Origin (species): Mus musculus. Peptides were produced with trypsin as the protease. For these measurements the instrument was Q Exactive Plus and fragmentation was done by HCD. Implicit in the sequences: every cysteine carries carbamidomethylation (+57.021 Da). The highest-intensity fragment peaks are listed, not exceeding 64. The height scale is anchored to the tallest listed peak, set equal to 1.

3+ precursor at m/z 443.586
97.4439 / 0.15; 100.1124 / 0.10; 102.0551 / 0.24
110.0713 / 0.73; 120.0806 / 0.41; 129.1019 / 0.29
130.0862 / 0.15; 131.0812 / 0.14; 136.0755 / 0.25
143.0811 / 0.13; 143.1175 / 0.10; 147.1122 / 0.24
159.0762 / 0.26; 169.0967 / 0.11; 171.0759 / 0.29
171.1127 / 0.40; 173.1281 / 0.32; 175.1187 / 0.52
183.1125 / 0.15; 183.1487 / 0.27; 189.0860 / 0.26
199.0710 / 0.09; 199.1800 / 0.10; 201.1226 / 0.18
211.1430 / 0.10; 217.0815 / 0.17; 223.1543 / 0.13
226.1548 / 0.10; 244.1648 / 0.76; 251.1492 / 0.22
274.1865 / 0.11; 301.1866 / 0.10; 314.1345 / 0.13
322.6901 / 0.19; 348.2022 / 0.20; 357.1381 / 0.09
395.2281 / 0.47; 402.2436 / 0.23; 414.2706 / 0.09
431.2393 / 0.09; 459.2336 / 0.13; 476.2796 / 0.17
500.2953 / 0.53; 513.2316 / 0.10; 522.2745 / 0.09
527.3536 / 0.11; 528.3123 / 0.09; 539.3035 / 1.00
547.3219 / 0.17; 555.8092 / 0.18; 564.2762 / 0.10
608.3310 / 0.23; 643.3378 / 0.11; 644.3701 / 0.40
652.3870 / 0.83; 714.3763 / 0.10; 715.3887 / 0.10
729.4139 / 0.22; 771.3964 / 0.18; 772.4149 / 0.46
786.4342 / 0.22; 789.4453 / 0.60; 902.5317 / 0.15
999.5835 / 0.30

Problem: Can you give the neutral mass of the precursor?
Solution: 1327.736 Da, i.e. (m/z − 1.00728) × 3.

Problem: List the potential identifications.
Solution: {"ISEPLHIHQVR": 0.99}

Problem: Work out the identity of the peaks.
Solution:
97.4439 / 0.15 unassigned; 100.1124 / 0.10 unassigned; 102.0551 / 0.24 immonium E
110.0713 / 0.73 immonium H; 120.0806 / 0.41 unassigned; 129.1019 / 0.29 unassigned
130.0862 / 0.15 unassigned; 131.0812 / 0.14 unassigned; 136.0755 / 0.25 unassigned
143.0811 / 0.13 unassigned; 143.1175 / 0.10 unassigned; 147.1122 / 0.24 unassigned
159.0762 / 0.26 unassigned; 169.0967 / 0.11 unassigned; 171.0759 / 0.29 unassigned
171.1127 / 0.40 unassigned; 173.1281 / 0.32 a2; 175.1187 / 0.52 y1
183.1125 / 0.15 b2-H2O; 183.1487 / 0.27 int. PL-CO; 189.0860 / 0.26 int. SE-CO
199.0710 / 0.09 int. SE-H2O; 199.1800 / 0.10 unassigned; 201.1226 / 0.18 b2
211.1430 / 0.10 int. PL; 217.0815 / 0.17 int. SE; 223.1543 / 0.13 int. LH-CO
226.1548 / 0.10 unassigned; 244.1648 / 0.76 unassigned; 251.1492 / 0.22 int. LH
274.1865 / 0.11 y2; 301.1866 / 0.10 unassigned; 314.1345 / 0.13 int. SEP
322.6901 / 0.19 unassigned; 348.2022 / 0.20 int. PLH; 357.1381 / 0.09 unassigned
395.2281 / 0.47 y6²⁺; 402.2436 / 0.23 y3; 414.2706 / 0.09 unassigned
431.2393 / 0.09 unassigned; 459.2336 / 0.13 unassigned; 476.2796 / 0.17 unassigned
500.2953 / 0.53 y8²⁺; 513.2316 / 0.10 unassigned; 522.2745 / 0.09 y4-NH3
527.3536 / 0.11 unassigned; 528.3123 / 0.09 unassigned; 539.3035 / 1.00 y4
547.3219 / 0.17 unassigned; 555.8092 / 0.18 y9-H2O²⁺; 564.2762 / 0.10 unassigned
608.3310 / 0.23 y10²⁺; 643.3378 / 0.11 unassigned; 644.3701 / 0.40 unassigned
652.3870 / 0.83 y5; 714.3763 / 0.10 unassigned; 715.3887 / 0.10 unassigned
729.4139 / 0.22 unassigned; 771.3964 / 0.18 unassigned; 772.4149 / 0.46 y6-NH3
786.4342 / 0.22 unassigned; 789.4453 / 0.60 y6; 902.5317 / 0.15 y7
999.5835 / 0.30 y8

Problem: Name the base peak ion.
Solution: Identity of m/z 539.3035: y4 - the last 4 residues (HQVR), charge 1+.

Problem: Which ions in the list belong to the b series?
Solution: b2.

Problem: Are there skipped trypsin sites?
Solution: No, none.